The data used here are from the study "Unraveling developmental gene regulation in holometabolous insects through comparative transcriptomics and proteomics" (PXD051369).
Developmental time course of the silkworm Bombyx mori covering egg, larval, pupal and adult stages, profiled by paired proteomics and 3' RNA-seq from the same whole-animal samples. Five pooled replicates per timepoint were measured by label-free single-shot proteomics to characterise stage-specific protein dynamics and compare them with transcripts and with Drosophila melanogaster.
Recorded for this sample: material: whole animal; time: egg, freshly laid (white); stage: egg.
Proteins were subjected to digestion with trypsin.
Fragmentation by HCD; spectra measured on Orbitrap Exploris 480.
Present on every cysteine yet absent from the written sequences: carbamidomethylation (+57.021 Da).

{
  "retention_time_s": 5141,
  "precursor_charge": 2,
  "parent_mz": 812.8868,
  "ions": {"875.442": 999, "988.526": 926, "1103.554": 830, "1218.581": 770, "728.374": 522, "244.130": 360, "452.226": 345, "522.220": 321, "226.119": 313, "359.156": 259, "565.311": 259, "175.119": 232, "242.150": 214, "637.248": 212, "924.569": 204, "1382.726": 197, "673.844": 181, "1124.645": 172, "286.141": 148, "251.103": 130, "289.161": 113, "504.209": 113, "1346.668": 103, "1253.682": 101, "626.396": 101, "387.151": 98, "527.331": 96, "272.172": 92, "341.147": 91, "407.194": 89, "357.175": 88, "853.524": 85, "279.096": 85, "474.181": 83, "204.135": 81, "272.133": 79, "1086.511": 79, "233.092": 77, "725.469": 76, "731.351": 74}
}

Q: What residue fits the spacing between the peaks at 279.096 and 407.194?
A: The gap amounts to 128.098; the matching residue is lysine (K) at residue mass 128.095.

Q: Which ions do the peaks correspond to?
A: [(175.119, "y1"), (289.161, "y2"), (452.226, "y3"), (565.311, "y4"), (728.374, "y5"), (875.442, "y6"), (988.526, "y7"), (1103.554, "y8"), (1218.581, "y9"), (1346.668, "y10"), (673.844, "y10 2+"), (731.351, "y11 2+"), (279.096, "b2"), (407.194, "b3"), (522.220, "b4"), (637.248, "b5"), (272.133, "y2-NH3"), (504.209, "b4-H2O"), (251.103, "a2"), (244.130, "internal DK"), (359.156, "internal DKD"), (474.181, "internal DKDN(deam)")]

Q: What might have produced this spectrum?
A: YDKDN(deam)LFYIYNR [very high]

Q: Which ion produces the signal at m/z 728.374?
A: The signal at m/z 728.374 is annotated y5: the last 5 residues (YIYNR), charge 1+.

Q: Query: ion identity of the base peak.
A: Assignment for m/z 875.442: y6, i.e. the last 6 residues (FYIYNR), charge 1+.

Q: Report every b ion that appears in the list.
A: b2, b3, b4 and b5.